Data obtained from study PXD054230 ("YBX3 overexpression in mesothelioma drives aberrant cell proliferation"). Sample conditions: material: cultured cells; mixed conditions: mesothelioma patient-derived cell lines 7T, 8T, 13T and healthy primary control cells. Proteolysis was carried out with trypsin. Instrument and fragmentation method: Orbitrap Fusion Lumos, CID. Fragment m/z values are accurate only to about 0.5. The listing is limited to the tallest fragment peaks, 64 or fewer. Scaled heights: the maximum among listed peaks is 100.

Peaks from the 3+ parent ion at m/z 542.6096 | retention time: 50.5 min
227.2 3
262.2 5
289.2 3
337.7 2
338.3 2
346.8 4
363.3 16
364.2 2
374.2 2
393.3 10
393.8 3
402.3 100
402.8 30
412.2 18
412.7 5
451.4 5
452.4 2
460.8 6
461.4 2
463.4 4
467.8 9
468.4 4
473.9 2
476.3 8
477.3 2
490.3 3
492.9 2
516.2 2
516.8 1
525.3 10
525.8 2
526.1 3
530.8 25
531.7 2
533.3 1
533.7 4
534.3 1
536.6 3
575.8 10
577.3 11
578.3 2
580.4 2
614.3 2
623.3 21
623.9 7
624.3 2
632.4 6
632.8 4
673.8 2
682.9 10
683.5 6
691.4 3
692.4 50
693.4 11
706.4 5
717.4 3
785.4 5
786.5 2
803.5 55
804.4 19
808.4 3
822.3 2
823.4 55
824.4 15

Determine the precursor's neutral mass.
The m/z less the proton mass (1.00728), all multiplied by 3, is 1624.807 Da.

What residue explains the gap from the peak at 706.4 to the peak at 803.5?
Taking the difference yields 97.1, in agreement with proline (P), residue mass 97.1.

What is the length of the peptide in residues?
Number of residues: 12.

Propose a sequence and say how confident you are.
[TMTpro]-NASDMPETITSR
Confidence: secure, 99%

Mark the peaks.
m/z 262.2: y2
m/z 363.3: y3
m/z 364.2: y3 isotope
m/z 393.3: y7-H2O++
m/z 402.3: y7++
m/z 412.2: b5++
m/z 460.8: b6++
m/z 467.8: y8++
m/z 476.3: y4
m/z 477.3: y4 isotope
m/z 490.3: b2
m/z 525.3: y9++ or b7++
m/z 575.8: b8++
m/z 577.3: y5 or b3
m/z 623.3: b9-H2O++
m/z 632.4: b9++
m/z 682.9: b10++
m/z 692.4: b4
m/z 693.4: b4 isotope
m/z 706.4: y6
m/z 803.5: y7
m/z 804.4: y7 isotope
m/z 823.4: b5
m/z 824.4: b5 isotope

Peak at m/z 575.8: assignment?
m/z 575.8 represents b8++, namely the first 8 residues (NASDMPET), charge 2+.

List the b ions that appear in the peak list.
b2, b4, b5, b6, b8, b9 and b10.

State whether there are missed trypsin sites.
There are none.